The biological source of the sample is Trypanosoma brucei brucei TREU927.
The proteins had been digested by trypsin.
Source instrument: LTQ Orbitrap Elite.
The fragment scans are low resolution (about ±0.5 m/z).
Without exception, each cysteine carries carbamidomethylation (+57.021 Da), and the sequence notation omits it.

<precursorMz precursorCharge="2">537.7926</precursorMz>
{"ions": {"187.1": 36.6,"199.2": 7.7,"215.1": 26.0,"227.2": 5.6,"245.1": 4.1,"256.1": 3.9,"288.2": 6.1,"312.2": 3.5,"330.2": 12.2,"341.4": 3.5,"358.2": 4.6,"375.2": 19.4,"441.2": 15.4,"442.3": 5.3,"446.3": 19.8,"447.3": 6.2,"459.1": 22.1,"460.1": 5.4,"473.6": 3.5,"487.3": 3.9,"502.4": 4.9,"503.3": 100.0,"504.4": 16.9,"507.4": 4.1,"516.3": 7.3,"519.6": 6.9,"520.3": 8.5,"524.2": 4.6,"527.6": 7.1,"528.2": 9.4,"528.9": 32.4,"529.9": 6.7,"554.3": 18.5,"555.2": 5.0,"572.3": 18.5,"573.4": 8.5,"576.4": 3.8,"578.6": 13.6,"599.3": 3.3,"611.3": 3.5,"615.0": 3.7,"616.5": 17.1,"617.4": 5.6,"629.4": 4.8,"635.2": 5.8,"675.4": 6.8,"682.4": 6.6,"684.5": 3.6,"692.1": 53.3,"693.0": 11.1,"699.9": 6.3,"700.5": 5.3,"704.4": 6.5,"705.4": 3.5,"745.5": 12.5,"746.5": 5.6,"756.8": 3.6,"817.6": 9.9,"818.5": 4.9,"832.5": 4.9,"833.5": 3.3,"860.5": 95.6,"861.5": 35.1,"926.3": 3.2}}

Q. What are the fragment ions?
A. y2+ +LR (288.2) | y3+ +S (375.2) | y4+ +A (446.3) | y5+ +G (503.3) | y6+ +L (616.5) | y7+ +E (745.5) | y8+ +D (860.5) | y9++ +L (487.3) | b2+ +TL (215.1) | b3+ +D (330.2) | b4+ +E (459.1) | b5+ +L (572.3) | b6+ +G (629.4) | y3-NH3+ (358.2) | b3-H2O+ (312.2) | b4-H2O+ (441.2) | b5-H2O+ (554.3) | b6-H2O+ (611.3) | b7-H2O+ (682.4) | a2+ (187.1) | prec-H2O++ (528.9) | b4-H2O+ iso1 (442.3) | y4+ iso1 (447.3) | b4+ iso1 (460.1) | y5+ iso1 (504.4) | b5-H2O+ iso1 (555.2) | b5+ iso1 (573.4) | y6+ iso1 (617.4) | y7+ iso1 (746.5) | y8+ iso1 (861.5)

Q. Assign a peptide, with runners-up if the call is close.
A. TLDELGASLR
Probability: 99%

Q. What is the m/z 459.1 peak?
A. The ion b4+ gives the peak at m/z 459.1; it corresponds to the first 4 residues (TLDE), charge 1+.